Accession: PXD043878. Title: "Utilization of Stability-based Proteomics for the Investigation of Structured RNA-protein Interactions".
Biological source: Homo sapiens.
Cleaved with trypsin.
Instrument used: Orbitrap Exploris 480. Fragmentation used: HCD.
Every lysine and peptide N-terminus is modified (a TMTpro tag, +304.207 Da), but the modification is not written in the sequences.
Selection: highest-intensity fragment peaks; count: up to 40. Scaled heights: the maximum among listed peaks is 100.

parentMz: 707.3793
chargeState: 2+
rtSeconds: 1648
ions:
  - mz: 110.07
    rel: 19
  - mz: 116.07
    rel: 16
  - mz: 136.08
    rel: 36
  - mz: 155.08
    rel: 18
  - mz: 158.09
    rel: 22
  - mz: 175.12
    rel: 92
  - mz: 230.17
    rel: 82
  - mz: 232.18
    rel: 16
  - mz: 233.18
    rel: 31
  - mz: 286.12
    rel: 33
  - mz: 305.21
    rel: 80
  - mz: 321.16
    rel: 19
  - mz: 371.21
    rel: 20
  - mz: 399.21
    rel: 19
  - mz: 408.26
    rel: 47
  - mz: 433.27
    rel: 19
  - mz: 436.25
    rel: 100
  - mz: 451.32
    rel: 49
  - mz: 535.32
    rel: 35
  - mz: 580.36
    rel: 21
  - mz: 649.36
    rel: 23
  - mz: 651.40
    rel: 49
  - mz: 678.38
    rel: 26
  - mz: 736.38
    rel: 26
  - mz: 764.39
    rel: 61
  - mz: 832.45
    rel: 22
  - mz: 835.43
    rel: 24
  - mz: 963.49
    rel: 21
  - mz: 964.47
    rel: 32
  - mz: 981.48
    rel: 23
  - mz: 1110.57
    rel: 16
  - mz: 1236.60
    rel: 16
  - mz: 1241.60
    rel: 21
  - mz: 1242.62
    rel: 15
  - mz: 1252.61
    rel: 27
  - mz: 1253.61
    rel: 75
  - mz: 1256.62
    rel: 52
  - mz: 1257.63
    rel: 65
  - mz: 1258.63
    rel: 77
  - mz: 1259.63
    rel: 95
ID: QTGSPGMIYR
Est. probability: 99%
Other possibilities: -
Precursor error: +2.4 ppm
Explained intensity: 28%
Cleavages seen: 5 of 9
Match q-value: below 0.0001
From protein: Isoform 2 of Voltage-gated potassium channel subunit beta-2 (KCNAB2, Q13303-2)
Protein positions: 17-26
Taxon: Homo sapiens
Measured neutral mass: 1412.744 Da
Stretches of unproven order: T2-S4, P5-G6, I8-Y9
Annotated peaks:
- Imm-Y, 136.08
- y1-NH3, 158.09
- y1, 175.12
- PGM internal, 286.12
- cleaved tag, 305.21
- y2-NH3, 321.16
- PGMI internal, 399.21
- b1, 433.27
- b4, 678.38
- y6, 736.38
- b6, 832.45
- b7, 963.49
- y9, 981.48